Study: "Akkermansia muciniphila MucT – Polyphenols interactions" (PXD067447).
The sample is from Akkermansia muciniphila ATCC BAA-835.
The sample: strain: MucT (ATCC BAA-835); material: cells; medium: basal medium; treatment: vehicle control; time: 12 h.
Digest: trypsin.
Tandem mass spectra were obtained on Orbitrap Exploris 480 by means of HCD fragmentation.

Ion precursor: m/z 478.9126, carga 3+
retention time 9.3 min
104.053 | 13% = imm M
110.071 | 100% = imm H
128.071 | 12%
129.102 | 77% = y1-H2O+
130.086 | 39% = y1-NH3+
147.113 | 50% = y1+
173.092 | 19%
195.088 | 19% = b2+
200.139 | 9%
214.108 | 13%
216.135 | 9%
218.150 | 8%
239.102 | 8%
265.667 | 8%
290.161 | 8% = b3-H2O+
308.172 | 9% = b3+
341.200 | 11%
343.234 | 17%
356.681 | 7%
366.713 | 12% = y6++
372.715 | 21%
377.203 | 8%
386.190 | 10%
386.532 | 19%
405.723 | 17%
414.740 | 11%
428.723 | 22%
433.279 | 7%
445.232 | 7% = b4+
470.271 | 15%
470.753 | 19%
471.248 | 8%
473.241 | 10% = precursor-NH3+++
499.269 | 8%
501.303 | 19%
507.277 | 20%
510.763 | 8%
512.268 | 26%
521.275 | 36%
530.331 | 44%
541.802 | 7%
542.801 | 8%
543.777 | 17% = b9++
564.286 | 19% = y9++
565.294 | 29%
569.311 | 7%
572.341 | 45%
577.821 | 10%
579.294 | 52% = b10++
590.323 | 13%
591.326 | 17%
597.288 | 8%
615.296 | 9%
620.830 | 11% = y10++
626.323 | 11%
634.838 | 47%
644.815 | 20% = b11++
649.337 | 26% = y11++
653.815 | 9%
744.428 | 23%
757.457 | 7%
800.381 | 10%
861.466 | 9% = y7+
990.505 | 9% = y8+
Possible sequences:
  HGLHEEVRQAMK (secure, 99%)
Monoisotopic mass: 1433.7198 Da | Mass error: -2.6 ppm | Cleavages seen: 9 of 11 | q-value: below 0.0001 | Protein: Multifunctional fusion protein (secD, B2UL50) | Organism: Akkermansia muciniphila | Order taken from the database: V7-Q9